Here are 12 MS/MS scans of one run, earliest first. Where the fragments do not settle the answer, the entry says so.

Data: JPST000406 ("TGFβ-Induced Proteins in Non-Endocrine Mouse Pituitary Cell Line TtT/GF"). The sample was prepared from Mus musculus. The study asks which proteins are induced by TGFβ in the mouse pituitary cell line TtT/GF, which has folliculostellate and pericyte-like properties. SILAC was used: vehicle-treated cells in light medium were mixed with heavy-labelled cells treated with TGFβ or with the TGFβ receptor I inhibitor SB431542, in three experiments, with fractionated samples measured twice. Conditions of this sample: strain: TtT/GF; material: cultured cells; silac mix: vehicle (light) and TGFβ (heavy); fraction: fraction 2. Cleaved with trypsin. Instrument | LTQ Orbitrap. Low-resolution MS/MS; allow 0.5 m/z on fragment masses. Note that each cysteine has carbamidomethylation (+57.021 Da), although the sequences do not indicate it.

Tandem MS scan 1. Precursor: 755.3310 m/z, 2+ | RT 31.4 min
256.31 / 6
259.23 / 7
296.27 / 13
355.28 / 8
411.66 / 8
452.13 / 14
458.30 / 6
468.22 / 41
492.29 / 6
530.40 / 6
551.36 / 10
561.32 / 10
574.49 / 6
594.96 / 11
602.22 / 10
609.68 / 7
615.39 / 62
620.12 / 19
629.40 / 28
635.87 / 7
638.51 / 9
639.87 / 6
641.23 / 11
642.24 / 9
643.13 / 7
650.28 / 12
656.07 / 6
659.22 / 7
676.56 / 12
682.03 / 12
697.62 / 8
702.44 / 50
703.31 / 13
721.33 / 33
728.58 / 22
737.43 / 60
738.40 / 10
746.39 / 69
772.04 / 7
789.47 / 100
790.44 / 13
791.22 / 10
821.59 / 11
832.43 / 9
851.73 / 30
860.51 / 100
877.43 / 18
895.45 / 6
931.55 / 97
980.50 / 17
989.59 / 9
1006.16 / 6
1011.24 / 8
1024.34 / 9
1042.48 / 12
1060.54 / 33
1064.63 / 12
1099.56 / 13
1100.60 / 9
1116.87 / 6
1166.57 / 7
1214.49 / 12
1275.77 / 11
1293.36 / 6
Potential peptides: {"FSSQEAASSFGDDR[Label:13C(6)]": 0.99}
Molecular formula: C56[13C]6H90N18O26
Calculated monoisotopic mass: 1508.6475 Da
Precursor neutral mass: 1508.647 Da
Interpreted peaks: 296.27 (y2 +DR[Label:13C(6)]), 468.22 (y4 +GD), 615.39 (y5 +F), 702.44 (y6 +S), 789.47 (y7 +S), 860.51 (y8 +A), 931.55 (y9 +A), 1060.54 (y10 +E), 594.96 (y11^2 +Q), 1275.77 (y12 +S), 638.51 (y12^2), 682.03 (y13^2 +S), 650.28 (b6), 721.33 (b7 +A), 895.45 (b9 +SS), 1042.48 (b10 +F), 1099.56 (b11 +G), 1214.49 (b12 +D), 629.40 (y12-18^2), 561.32 (b5-18), 877.43 (b9-18), 551.36 (a5), 746.39 (prec-18^2), 703.31 (y6 iso1), 1100.60 (b11 iso1)

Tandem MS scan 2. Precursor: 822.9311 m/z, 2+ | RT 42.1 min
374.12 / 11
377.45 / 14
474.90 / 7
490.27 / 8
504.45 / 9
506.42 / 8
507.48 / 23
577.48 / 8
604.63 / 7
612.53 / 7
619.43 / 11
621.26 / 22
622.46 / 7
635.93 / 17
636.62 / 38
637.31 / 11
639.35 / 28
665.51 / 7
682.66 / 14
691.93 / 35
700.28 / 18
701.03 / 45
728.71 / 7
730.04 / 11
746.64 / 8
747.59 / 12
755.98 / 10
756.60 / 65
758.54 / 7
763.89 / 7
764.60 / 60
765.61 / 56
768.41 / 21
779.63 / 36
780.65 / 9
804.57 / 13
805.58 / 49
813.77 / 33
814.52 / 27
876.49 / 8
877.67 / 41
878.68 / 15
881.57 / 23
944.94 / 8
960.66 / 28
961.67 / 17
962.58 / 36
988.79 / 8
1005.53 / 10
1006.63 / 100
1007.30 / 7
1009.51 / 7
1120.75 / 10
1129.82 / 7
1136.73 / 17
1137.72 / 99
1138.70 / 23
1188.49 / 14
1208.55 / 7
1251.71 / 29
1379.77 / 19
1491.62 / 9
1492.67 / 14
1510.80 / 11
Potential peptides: {"DEEK[Label:13C(6)]MEIQEIQLK[Label:13C(6)]": 0.60, "DEEK[Label:13C(6)]MELQEIQLK[Label:13C(6)]": 0.40}
Precursor neutral mass: 1643.848 Da
Interpreted peaks for the leading candidate: 507.48 (y4), 764.60 (y6 +QE), 877.67 (y7 +I), 1006.63 (y8 +E), 1137.72 (y9 +M), 701.03 (y11^2 +EK[Label:13C(6)]), 639.35 (b5), 768.41 (b6 +E), 881.57 (b7 +I), 1009.51 (b8 +Q), 1251.71 (b10 +EI), 1379.77 (b11 +Q), 377.45 (y3-17), 619.43 (y5-17), 747.59 (y6-17), 988.79 (y8-18), 1120.75 (y9-17), 490.27 (b4-18), 374.12 (b3 or y6-18^2), 636.62 (y5 or y10^2), 813.77 (prec-18^2), 878.68 (y7 iso1)

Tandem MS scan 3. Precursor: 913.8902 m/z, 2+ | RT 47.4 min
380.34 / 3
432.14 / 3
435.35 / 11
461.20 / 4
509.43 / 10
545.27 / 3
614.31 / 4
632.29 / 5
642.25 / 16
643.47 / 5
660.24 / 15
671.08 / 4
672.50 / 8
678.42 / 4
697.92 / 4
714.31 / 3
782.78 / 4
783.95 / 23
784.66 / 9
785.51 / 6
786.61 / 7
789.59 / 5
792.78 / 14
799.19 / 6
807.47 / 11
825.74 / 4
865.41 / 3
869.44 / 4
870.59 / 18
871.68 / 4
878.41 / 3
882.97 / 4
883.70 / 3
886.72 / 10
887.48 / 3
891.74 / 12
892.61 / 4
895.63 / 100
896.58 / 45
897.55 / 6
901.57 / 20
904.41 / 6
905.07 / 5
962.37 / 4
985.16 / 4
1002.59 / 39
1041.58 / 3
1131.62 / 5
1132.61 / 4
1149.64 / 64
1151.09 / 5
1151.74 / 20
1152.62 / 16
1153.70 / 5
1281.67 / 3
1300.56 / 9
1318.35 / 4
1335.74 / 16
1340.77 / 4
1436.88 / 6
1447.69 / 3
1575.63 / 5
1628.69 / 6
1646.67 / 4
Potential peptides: {"ETCTWFTDNYEQAR[Label:13C(6)]": 0.99}
Molecular formula: C72[13C]6H109N21O28S
Calculated monoisotopic mass: 1825.7673 Da
Precursor neutral mass: 1825.766 Da
Interpreted peaks: 380.34 (y3 +QAR[Label:13C(6)]), 509.43 (y4 +E), 672.50 (y5 +Y), 786.61 (y6 +N), 901.57 (y7 +D), 1002.59 (y8 +T), 1149.64 (y9 +F), 1335.74 (y10 +W), 1436.88 (y11 +T), 799.19 (y12^2 +C), 678.42 (b5), 1041.58 (b8 +FTD), 1447.69 (b11 +NYE), 1575.63 (b12 +Q), 1646.67 (b13 +A), 1131.62 (y9-18), 660.24 (b5-18), 807.47 (b6-18), 1300.56 (b10-18), 1628.69 (b13-18), 905.07 (prec-18^2)

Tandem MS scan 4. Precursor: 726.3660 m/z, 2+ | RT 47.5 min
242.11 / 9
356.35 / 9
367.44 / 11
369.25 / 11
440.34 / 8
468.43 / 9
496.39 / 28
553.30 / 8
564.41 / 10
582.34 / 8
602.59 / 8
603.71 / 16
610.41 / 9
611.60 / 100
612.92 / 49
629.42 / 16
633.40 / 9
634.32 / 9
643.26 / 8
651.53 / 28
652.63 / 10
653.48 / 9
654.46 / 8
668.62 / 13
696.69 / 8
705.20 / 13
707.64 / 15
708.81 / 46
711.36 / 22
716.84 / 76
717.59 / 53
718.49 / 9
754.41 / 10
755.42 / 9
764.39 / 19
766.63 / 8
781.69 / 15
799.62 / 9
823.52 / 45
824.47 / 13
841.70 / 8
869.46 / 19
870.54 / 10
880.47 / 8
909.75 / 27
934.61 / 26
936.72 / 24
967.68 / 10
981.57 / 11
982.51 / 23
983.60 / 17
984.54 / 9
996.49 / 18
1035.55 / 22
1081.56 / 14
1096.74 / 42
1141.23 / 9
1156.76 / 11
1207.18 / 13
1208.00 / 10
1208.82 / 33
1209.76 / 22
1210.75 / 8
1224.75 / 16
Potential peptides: {"NLQCLVIDEADR[Label:13C(6)]": 0.99}
Molecular formula: C53[13C]6H100N18O22S
Calculated monoisotopic mass: 1450.7182 Da
Precursor neutral mass: 1450.717 Da
Interpreted peaks: 367.44 (y3 +ADR[Label:13C(6)]), 496.39 (y4 +E), 611.60 (y5 +D), 823.52 (y7 +VI), 936.72 (y8 +L), 1096.74 (y9 +C), 1224.75 (y10 +Q), 612.92 (y10^2), 356.35 (b3 +NLQ), 629.42 (b5 +CL), 841.70 (b7 +VI), 1156.76 (b10 +DEA), 717.59 (prec-18^2), 824.47 (y7 iso1)

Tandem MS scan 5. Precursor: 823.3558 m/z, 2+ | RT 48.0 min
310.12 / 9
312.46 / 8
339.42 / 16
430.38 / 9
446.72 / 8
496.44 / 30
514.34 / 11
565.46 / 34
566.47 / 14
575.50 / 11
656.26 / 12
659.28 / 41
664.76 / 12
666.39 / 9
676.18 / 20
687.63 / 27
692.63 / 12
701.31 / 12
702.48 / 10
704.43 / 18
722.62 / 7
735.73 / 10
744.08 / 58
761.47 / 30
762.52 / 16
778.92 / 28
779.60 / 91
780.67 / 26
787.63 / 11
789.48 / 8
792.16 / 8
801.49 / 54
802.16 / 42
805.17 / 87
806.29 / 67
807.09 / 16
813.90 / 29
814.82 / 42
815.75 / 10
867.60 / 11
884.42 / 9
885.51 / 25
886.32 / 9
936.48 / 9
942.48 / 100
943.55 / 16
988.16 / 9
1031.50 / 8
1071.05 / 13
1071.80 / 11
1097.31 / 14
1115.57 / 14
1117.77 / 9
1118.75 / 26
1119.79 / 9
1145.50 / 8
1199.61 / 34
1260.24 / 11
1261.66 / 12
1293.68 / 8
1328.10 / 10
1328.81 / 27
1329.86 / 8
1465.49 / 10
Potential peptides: {"WMEQEGPEYWER[Label:13C(6)]": 0.99}
Molecular formula: C68[13C]6H98N18O23S
Calculated monoisotopic mass: 1644.6974 Da
Precursor neutral mass: 1644.697 Da
Interpreted peaks: 310.12 (y2 +ER[Label:13C(6)]), 496.44 (y3 +W), 659.28 (y4 +Y), 885.51 (y6 +PE), 942.48 (y7 +G), 1071.80 (y8 +E), 1199.61 (y9 +Q), 1328.81 (y10 +E), 575.50 (b4), 704.43 (b5 +E), 761.47 (b6 +G), 1465.49 (b11), 867.60 (y6-18), 814.82 (prec-18^2), 762.52 (b6 iso1), 886.32 (y6 iso1), 943.55 (y7 iso1), 1329.86 (y10 iso1)

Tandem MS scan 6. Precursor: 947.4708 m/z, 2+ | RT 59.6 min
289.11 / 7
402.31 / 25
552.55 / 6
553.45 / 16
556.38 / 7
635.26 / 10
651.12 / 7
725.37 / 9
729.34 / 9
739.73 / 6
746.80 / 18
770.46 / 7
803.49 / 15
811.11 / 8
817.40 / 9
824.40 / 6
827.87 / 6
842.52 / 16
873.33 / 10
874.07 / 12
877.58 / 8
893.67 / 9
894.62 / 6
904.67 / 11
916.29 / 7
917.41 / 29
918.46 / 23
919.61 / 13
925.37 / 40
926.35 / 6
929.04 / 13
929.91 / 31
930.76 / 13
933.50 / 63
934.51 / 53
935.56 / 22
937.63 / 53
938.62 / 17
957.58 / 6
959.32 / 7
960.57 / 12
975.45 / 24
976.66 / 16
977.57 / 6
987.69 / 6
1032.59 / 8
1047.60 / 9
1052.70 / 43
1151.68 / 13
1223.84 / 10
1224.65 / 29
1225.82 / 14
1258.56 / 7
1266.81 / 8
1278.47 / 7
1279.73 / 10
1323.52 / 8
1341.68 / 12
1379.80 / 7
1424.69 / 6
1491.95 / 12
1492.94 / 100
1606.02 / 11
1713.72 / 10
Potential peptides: {"CQLPEDVDPTSVTSALR[Label:13C(6)]": 0.99}
Molecular formula: C72[13C]6H130N22O30S
Calculated monoisotopic mass: 1892.9245 Da
Precursor neutral mass: 1892.927 Da
Interpreted peaks: 553.45 (y5), 739.73 (y7 +SV), 937.63 (y9 +PT), 1052.70 (y10 +D), 1151.68 (y11 +V), 1266.81 (y12 +D), 1492.94 (y14 +PE), 1606.02 (y15 +L), 803.49 (y15^2), 289.11 (b2 +CQ), 402.31 (b3 +L), 842.52 (b7), 957.58 (b8 +D), 1341.68 (b12), 725.37 (b6-18), 824.40 (b7-18), 1224.65 (b11-18), 1424.69 (b13-18), 1225.82 (b11-18 iso1)

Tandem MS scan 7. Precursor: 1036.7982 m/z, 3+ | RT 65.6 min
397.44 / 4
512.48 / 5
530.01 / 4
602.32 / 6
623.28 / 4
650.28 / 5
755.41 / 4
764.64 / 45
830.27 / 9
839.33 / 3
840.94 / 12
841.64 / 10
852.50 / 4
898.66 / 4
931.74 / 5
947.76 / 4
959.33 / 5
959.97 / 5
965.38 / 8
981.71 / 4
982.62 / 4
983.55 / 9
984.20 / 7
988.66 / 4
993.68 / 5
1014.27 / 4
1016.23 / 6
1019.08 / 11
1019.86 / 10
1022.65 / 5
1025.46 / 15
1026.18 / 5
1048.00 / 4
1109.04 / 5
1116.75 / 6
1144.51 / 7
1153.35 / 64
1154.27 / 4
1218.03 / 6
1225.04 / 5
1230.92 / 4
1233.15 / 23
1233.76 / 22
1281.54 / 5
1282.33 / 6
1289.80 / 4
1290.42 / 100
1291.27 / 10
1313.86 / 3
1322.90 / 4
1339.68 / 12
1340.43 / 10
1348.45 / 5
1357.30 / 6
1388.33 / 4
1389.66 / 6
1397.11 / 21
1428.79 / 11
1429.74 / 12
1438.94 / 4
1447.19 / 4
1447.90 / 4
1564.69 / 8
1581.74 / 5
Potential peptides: {"TNTNVNCPIECFMPLDVQADR[Label:13C(6)]DDSR[Label:13C(6)]E": 0.90}
Molecular formula: C113[13C]12H198N38O48S3
Calculated monoisotopic mass: 3107.3785 Da
Precursor neutral mass: 3107.373 Da
Interpreted peaks: 764.64 (y13^2), 830.27 (y14^2 +M), 983.55 (y16^2 +CF), 1048.00 (y17^2 +E), 1153.35 (y19^2 +PI), 1290.42 (y21^2 +NC), 1339.68 (y22^2 +V), 1397.11 (y23^2 +N), 1447.19 (y24^2 +T), 1014.27 (b9), 1581.74 (b13), 1564.69 (b13-17)

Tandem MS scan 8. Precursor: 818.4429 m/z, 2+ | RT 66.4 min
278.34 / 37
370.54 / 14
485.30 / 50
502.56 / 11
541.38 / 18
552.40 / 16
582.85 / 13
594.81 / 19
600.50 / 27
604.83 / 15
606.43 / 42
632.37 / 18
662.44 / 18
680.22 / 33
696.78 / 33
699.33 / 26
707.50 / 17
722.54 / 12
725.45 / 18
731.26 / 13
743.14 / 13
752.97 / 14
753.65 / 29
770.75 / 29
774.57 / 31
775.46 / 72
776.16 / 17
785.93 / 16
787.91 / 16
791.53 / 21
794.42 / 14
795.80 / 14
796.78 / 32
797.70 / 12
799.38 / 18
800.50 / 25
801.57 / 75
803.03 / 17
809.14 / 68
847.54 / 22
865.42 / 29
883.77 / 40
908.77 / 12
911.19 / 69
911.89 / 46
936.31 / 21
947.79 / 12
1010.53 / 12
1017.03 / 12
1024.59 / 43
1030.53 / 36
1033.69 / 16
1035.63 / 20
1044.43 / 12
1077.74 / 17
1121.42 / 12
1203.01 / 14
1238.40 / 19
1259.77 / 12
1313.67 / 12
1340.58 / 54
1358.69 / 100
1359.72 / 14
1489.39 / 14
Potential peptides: {"ELLQQISAFDNVPR[Label:13C(6)]": 0.80}
Precursor neutral mass: 1634.871 Da
Interpreted peaks: 278.34 (y2 +PR[Label:13C(6)]), 606.43 (y5 +DNV), 753.65 (y6 +F), 911.89 (y8 +SA), 1024.59 (y9 +I), 725.45 (b6), 883.77 (b8 +SA), 1030.53 (b9 +F), 1259.77 (b11 +DN), 1358.69 (b12 +V), 707.50 (b6-18), 794.42 (b7-18), 865.42 (b8-18), 809.14 (prec-18^2), 1359.72 (b12 iso1)

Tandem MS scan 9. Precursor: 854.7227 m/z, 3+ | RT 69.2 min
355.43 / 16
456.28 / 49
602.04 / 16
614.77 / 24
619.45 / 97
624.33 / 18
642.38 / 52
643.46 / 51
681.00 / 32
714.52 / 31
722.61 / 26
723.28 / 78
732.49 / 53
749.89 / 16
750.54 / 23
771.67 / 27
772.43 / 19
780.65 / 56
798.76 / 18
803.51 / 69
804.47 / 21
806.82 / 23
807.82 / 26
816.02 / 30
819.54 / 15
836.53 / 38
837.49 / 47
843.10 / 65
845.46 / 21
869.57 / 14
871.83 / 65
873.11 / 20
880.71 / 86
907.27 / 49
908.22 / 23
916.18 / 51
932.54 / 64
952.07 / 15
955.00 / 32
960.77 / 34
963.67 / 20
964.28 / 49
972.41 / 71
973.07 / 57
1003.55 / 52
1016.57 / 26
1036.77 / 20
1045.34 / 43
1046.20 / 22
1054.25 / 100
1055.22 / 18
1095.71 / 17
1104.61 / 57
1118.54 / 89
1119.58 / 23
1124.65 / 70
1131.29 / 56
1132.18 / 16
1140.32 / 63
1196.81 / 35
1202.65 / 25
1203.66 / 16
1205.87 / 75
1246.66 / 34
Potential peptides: {"GSVHDFPEFDANQDAEALYTAMK[Label:13C(6)]": 0.99}
Molecular formula: C106[13C]6H162N28O39S
Calculated monoisotopic mass: 2561.1476 Da
Precursor neutral mass: 2561.146 Da
Interpreted peaks: 456.28 (y4), 619.45 (y5 +Y), 732.49 (y6 +L), 803.51 (y7 +A), 932.54 (y8 +E), 1003.55 (y9 +A), 1118.54 (y10 +D), 1246.66 (y11 +Q), 681.00 (y12^2 +N), 960.77 (y17^2), 869.57 (b8), 1016.57 (b9 +F), 1202.65 (b11 +DA), 602.04 (b11^2), 723.28 (b13^2 +NQ), 780.65 (b14^2 +D), 816.02 (b15^2 +A), 880.71 (b16^2 +E), 916.18 (b17^2 +A), 972.41 (b18^2 +L), 1054.25 (b19^2 +Y), 1104.61 (b20^2 +T), 1140.32 (b21^2 +A), 1205.87 (b22^2 +M), 963.67 (b18-18^2), 1095.71 (b20-18^2), 806.82 (y21^3 or b15-18^2), 804.47 (y7 iso1), 1119.58 (y10 iso1), 1203.66 (b11 iso1)

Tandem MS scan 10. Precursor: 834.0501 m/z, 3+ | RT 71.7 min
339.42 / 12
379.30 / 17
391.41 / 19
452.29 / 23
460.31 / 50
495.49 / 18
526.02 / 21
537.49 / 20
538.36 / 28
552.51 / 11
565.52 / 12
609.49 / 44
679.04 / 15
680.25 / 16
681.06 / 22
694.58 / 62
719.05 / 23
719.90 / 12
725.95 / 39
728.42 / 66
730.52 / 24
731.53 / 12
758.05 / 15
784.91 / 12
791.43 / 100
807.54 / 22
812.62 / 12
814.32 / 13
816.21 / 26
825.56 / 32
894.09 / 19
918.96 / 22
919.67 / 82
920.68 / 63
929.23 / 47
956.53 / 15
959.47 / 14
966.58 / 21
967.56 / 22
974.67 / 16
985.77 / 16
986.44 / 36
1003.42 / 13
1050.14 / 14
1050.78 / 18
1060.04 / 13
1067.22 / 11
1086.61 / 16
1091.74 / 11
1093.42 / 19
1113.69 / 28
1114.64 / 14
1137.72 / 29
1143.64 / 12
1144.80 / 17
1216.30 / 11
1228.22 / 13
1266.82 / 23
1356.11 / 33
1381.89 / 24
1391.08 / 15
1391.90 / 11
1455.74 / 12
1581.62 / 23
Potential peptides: {"TNTNVNCPIECFMPLDVQADR[Label:13C(6)]": 0.90}
Molecular formula: C97[13C]6H164N30O36S3
Calculated monoisotopic mass: 2499.1288 Da
Precursor neutral mass: 2499.128 Da
Interpreted peaks: 495.49 (y4), 919.67 (y8), 460.31 (y8^2), 1050.78 (y9 +M), 526.02 (y9^2), 929.23 (y15^2), 986.44 (y16^2 +N), 725.95 (b12^2), 1581.62 (b13 +M), 791.43 (b13^2), 1003.42 (b17^2)

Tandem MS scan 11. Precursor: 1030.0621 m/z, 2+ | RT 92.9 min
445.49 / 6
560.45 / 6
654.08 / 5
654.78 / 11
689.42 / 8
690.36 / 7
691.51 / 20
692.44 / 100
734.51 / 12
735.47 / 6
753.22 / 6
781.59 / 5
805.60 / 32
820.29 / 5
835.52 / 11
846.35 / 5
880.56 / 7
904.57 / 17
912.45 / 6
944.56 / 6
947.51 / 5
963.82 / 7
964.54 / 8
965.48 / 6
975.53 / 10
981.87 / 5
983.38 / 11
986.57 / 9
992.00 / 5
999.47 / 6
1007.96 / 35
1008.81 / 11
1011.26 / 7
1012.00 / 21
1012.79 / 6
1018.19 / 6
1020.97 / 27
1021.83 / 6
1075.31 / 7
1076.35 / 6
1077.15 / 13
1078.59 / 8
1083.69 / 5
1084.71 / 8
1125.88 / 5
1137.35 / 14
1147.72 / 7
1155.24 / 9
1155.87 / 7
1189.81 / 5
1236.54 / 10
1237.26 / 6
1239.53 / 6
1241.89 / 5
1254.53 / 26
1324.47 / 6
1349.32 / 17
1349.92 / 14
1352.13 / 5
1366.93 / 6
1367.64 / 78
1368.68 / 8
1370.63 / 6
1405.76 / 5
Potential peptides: {"EIADLGEALATAVIPQWQK[Label:13C(6)]": 0.90}
Molecular formula: C87[13C]6H149N23O29
Calculated monoisotopic mass: 2058.1093 Da
Precursor neutral mass: 2058.110 Da
Interpreted peaks: 692.44 (y5), 805.60 (y6 +I), 904.57 (y7 +V), 975.53 (y8 +A), 1147.72 (y10 +AT), 912.45 (b9), 983.38 (b10 +A), 1254.53 (b13 +TAV), 1367.64 (b14 +I), 1137.35 (b12-18), 1236.54 (b13-18), 1020.97 (prec-18^2), 1368.68 (b14 iso1)

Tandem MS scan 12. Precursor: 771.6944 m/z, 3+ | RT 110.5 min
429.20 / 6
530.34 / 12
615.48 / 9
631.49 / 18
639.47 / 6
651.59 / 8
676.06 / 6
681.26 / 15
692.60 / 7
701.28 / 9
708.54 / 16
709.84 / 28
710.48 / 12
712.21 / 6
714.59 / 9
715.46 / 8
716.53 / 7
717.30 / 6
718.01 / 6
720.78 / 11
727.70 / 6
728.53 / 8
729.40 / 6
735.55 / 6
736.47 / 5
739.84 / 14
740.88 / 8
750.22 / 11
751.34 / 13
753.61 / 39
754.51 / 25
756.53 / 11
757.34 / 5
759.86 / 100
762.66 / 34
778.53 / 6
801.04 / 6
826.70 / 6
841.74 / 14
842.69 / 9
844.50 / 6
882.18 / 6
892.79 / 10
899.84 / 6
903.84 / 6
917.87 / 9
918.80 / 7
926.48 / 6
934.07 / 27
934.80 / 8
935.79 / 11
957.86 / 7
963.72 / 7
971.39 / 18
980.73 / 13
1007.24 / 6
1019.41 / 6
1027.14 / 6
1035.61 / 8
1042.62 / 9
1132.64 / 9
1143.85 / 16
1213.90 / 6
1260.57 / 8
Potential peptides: {"WGEAGAEYVVESTGVFTTM[Oxidation]EK[Label:13C(6)]": 0.80}
Precursor neutral mass: 2312.061 Da
Interpreted peaks: 429.20 (y3 +M[Oxidation]EK[Label:13C(6)]), 530.34 (y4 +T), 631.49 (y5 +T), 778.53 (y6 +F), 676.06 (y12^2), 935.79 (y17^2), 971.39 (y18^2 +A), 701.28 (b7), 892.79 (b17^2), 1260.57 (b12-18), 709.84 (b14-18^2), 934.07 (b18-18^2), 1035.61 (y9 or y19^2)